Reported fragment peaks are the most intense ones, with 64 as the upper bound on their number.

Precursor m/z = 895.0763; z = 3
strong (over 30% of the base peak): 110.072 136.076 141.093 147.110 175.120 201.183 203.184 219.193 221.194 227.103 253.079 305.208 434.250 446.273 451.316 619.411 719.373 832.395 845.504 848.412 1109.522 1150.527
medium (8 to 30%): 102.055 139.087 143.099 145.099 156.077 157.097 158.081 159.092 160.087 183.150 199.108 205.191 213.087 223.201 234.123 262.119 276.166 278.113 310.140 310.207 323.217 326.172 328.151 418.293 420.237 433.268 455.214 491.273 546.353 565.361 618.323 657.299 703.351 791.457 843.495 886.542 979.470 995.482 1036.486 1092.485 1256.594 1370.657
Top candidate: [+304.2054]-EGPDEFGNYNFNFETGDGITR
Estimated confidence: 99%
Molecular formula: C111[13C]7H167N30[15N]O41 | Explained intensity: 39% | Backbone bonds with an ion: 17 of 20 | Species: Penaeus vannamei | Residues whose order the peaks leave open: P3-D4, G16-D17, G18-I19
Peak assignments: 136.076 immonium Y; 446.273 y4; 434.250 b1; 719.373 y7; 832.395 b5; 848.412 y8; 1150.527 b8; 175.120 y1; 1109.522 y10; 995.482 y9; 703.351 b4; 618.323 y6; 491.273 b2; 979.470 b6; 276.166 y2; 1036.486 b7; 1256.594 y11; 102.055 immonium E; 1092.485 y10-NH3; 1370.657 y12

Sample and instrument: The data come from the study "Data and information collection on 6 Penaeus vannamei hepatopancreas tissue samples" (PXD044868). Sample source (organism): Penaeus vannamei. The proteins had been digested by trypsin. What were the spectra measured on? Q Exactive HF.